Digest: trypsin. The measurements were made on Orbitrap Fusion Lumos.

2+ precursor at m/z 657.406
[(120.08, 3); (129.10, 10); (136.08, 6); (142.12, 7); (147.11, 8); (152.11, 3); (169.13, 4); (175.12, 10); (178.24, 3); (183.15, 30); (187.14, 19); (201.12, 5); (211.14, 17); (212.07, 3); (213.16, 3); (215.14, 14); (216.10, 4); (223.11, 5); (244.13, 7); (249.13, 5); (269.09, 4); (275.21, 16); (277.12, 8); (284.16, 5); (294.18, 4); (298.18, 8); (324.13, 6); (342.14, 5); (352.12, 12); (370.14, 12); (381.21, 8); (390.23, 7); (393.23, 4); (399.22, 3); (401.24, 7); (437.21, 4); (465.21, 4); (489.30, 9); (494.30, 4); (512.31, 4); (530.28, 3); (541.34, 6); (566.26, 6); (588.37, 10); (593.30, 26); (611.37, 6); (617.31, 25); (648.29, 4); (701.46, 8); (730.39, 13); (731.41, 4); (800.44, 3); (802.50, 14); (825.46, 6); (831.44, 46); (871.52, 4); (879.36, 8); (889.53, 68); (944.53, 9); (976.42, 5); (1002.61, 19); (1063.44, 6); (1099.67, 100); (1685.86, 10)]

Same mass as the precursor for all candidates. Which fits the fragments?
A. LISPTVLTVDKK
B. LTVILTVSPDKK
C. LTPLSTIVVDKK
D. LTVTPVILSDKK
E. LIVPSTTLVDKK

C

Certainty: confident, 99%
Fragment annotation:
- y1+ +K, 147.11
- y2+ +K, 275.21
- y3+ +D, 390.23
- y4+ +V, 489.30
- y5+ +V, 588.37
- y6+ +I, 701.46
- y7+ +T, 802.50
- y8+ +S, 889.53
- y9+ +L, 1002.61
- y10+ +P, 1099.67
- b2+ +LT, 215.14
- b5+ +PLS, 512.31
- y1-H2O+, 129.10
- y8-H2O+, 871.52
- y10-H2O++, 541.34
- b3-H2O+, 294.18
- b5-H2O+, 494.30
- a2+, 187.14
- int(PL-CO), 183.15
- int(LS), 201.12
- int(PL), 211.14
- int(IV), 213.16
- int(DK), 244.13
- int(PLS), 298.18
- int(TPLS), 399.22
- int(STIV), 401.24
- int(PLSTIV), 611.37